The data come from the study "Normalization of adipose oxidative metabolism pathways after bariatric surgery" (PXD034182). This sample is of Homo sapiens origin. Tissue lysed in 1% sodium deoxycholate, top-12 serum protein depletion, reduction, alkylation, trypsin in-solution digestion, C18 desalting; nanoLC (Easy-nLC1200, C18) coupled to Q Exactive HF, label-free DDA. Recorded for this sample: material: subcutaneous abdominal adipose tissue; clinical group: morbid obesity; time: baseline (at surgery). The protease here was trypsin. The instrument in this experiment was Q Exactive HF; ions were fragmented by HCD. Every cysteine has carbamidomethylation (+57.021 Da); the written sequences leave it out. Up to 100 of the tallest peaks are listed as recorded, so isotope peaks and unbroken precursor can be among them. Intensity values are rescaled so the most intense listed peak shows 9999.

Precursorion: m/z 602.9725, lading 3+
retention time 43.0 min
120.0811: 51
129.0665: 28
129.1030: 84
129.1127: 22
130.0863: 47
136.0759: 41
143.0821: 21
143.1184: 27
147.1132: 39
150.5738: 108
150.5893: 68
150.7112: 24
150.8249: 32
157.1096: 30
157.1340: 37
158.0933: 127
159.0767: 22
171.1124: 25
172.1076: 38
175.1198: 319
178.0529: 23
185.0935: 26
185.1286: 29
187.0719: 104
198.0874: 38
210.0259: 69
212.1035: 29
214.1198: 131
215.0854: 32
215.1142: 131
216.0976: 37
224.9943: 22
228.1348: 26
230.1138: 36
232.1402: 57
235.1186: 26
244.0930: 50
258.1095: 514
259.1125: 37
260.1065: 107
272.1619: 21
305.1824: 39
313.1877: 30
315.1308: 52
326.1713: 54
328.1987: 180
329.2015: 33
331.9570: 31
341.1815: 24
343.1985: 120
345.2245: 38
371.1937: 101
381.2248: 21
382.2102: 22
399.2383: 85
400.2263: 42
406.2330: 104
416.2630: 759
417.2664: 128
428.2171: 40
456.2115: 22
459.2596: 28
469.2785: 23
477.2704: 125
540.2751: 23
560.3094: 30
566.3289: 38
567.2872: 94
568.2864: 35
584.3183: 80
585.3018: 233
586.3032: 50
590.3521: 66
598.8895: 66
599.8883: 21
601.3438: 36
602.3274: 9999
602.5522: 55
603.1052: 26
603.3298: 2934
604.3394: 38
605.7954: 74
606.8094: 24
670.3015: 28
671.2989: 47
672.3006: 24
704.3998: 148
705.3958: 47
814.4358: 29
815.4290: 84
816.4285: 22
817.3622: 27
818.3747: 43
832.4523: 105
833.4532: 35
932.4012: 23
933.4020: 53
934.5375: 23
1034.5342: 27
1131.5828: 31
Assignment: GAMQTGLNTTQNIATGTK
Est. probability: 0.99
Other possibilities: none in contention
Modifications: none
Cleavages seen: 10 of 17
Source protein: Perilipin-4 (PLIN4, Q96Q06)
Measured neutral mass: 1805.896 Da
Ion assignments: y7+ = 704.3998, y5+ = 477.2704, b3+ = 260.1065, y8+ = 832.4523, y4+ = 406.2330, y1-H2O+ = 129.1030, y8-NH3+ = 815.4290, y6+ = 590.3521, y1-NH3+ = 130.0863, y1+ = 147.1132, y3+ = 305.1824, y8+ isotope = 833.4532, y11-NH3+ = 1131.5828, y8-H2O+ = 814.4358, b2+ = 129.0665, y5-H2O+ = 459.2596, y10+ = 1034.5342, y8-NH3+ isotope = 816.4285